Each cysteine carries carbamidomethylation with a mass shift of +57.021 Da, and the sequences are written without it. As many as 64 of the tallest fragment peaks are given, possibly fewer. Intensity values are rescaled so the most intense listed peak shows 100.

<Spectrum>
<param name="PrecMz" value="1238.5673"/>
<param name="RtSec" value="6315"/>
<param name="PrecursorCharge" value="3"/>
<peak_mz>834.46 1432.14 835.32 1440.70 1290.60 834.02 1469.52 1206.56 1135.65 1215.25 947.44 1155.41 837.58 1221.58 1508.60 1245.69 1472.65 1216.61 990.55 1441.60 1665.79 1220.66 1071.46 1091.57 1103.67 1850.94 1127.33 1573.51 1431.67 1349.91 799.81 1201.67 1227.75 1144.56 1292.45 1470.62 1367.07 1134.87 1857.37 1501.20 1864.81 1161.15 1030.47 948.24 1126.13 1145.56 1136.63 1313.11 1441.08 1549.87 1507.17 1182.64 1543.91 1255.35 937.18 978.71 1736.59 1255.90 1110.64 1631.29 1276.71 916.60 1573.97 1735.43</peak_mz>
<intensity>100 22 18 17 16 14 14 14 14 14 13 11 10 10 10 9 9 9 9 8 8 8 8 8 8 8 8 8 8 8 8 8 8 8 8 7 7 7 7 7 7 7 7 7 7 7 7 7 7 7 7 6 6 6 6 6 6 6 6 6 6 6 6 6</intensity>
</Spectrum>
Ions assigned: 834.46 is y(8)+, 947.44 is y(9)+ +I, 1135.65 is y(11)+ +ST, 1206.56 is y(12)+ +A, 1472.65 is y(28)++, 1201.67 is b(11)+, 1864.81 is b(17)+, 1440.70 is b(27)++, 1030.47 is y(10)-H2O+, 1245.69 is b(23)-H2O++, 1432.14 is b(27)-NH3++ or b(27)-H2O++, 835.32 is y(8)+ iso1, 948.24 is y(9)+ iso1, 1136.63 is y(11)+ iso1
Best hit: NTAAHEFPFDAVSNYAEGPM(+15.99)QTLASTIPSSTEGTR (good)
Modifications: oxidation on M20; Molecular formula: C159H241N43O58S; Share of listed intensity explained: 39%; Backbone bonds with an ion: 7 of 34; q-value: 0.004; Observed mass: 3712.680 Da; Order taken from the database: N1-F7, P8-A11, V12-E17, G18-L23, S25-T26, P28-R35

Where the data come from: Taxon: Prymnesium parvum. Sample conditions: strain: 12B1; material: lyophilized cell pellet; extract: tryptic peptides (urea/SDS lysate). The protease used was trypsin. The instrument in this experiment was Orbitrap Fusion; ions were fragmented by CID. Fragments were measured at unit resolution, so match them within 0.5 m/z.